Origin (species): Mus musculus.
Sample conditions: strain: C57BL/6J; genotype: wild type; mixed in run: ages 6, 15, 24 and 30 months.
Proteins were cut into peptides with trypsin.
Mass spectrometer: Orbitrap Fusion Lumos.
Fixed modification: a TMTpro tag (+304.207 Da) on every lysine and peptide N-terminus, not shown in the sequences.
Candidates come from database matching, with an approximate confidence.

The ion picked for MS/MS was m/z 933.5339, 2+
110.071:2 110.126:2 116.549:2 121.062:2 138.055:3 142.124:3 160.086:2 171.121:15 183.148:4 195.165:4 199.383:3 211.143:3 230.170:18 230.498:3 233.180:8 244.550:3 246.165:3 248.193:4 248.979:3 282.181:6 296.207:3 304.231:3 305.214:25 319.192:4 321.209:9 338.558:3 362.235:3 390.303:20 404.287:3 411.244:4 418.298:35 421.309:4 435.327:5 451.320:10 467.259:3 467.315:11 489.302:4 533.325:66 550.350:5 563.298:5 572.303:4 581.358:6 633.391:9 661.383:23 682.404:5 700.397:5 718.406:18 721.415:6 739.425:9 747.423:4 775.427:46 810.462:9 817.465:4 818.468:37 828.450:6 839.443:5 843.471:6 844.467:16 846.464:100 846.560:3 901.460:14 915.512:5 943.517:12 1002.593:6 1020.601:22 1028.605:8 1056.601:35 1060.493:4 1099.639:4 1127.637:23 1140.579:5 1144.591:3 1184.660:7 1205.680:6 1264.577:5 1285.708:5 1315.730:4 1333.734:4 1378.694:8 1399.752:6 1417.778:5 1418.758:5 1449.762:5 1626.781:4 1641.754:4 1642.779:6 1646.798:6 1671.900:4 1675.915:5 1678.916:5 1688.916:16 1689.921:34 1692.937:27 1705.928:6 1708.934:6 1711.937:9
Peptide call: no confident match